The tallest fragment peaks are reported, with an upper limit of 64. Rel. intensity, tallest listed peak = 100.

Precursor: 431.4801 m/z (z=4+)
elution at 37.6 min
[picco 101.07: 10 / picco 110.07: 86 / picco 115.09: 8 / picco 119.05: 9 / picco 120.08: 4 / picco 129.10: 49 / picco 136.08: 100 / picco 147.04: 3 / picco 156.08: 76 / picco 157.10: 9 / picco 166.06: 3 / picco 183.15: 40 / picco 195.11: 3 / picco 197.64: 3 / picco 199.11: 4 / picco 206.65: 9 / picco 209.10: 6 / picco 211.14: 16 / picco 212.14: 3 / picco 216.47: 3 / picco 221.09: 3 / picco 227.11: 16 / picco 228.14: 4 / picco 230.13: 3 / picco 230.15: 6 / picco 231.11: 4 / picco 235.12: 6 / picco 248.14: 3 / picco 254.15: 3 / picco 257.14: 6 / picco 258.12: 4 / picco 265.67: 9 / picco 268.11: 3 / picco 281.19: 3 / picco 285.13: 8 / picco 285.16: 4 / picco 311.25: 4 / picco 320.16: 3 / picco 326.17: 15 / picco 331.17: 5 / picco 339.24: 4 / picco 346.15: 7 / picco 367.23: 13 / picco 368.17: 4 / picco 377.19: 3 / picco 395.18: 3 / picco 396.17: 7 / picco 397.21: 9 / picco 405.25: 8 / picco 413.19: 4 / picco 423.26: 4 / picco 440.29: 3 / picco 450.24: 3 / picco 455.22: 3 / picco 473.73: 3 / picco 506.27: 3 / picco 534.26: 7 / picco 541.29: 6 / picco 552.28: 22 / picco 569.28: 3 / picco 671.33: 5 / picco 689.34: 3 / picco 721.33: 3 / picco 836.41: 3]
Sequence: TKPIYGVQFHPEVAH
ID confidence: confident, 99%
Modified residues: none; Calculated mass: 1721.8889 Da; Bond coverage: 9 of 14; From protein: GMP synthase [glutamine-hydrolyzing] subunit A (guaAA, Q58970); Position in protein: 154-168; Species: Methanocaldococcus jannaschii; Specificity: one end was not made by the enzyme; Order not fixed by the main ion series: P3-I4, Y5-Q8, E12-V13
Assignments: 101.07 immonium Q, 110.07 immonium H, 120.08 immonium F, 129.10 int. GV-CO, 136.08 immonium Y, 156.08 y1+, 157.10 int. GV, 183.15 int. PI-CO, 209.10 y2-H2O+, 211.14 int. PI, 212.14 b2-H2O+, 221.09 int. YG, 227.11 y2+, 228.14 int. VQ, 230.15 b2+, 235.12 int. HP, 257.14 int. FH-CO, 285.13 int. FH, 320.16 int. YGV, 326.17 int. PEV, 339.24 int. KPI, 413.19 int. QFH, 423.26 b4-NH3+, 440.29 b4+, 455.22 y4+, 473.73 y8-H2O++, 534.26 y5-H2O+, 541.29 y14+++, 552.28 y5+, 671.33 y6-H2O+, 689.34 y6+, 836.41 y7+

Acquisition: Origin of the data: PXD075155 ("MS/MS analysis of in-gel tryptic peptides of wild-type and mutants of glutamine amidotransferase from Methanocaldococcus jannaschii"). Sample from Methanocaldococcus jannaschii. The sample: material: purified recombinant glutamine amidotransferase, in-gel tryptic peptides; genotype: D110N substitution. Proteolysis was carried out with trypsin. The peptides were measured on Q Exactive HF.